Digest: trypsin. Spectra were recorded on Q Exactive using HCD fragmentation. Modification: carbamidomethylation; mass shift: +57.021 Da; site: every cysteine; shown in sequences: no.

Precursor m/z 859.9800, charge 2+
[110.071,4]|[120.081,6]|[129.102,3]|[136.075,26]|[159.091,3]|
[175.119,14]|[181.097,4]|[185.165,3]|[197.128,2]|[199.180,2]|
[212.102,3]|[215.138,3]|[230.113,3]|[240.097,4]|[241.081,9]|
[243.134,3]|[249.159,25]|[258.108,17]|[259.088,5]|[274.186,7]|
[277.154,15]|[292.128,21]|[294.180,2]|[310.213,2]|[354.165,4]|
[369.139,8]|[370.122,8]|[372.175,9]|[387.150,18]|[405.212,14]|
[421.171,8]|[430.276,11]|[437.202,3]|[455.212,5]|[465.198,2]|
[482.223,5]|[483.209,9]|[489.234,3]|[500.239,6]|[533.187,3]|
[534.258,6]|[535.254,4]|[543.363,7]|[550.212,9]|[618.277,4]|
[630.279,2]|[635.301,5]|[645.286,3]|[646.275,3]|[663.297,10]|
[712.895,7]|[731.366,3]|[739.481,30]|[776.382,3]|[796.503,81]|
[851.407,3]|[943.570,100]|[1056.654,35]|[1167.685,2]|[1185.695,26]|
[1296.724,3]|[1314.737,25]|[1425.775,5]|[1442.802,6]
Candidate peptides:
1. IYQEEIFGPVLGVVR (high)
Modified residues: none
Theoretical neutral mass: 1717.9403 Da
Matched intensity: 86%
Bonds covered: 11 of 14
Observed mass: 1717.945 Da
Fragment annotation:
- F immonium, 120.081
- Y immonium, 136.075
- y1, 175.119
- internal PV, 197.128
- internal EI-CO, 215.138
- internal QE-CO, 230.113
- internal QE-H2O, 240.097
- internal EI, 243.134
- a2, 249.159
- internal QE, 258.108
- y2, 274.186
- b2, 277.154
- internal YQ, 292.128
- internal PVL, 310.213
- internal EEI-H2O, 354.165
- internal QEE-H2O, 369.139
- internal EEI, 372.175
- internal QEE, 387.150
- b3, 405.212
- internal YQE, 421.171
- y4, 430.276
- b4, 534.258
- y5, 543.363
- internal YQEE, 550.212
- a5, 635.301
- b5-H2O, 645.286
- b5-NH3, 646.275
- b5, 663.297
- y13-H2O^2+, 712.895
- y7, 739.481
- b6, 776.382
- y8, 796.503
- y9, 943.570
- y10, 1056.654
- y11-H2O, 1167.685
- y11, 1185.695
- y12-H2O, 1296.724
- y12, 1314.737
- y13-NH3, 1425.775
- y13, 1442.802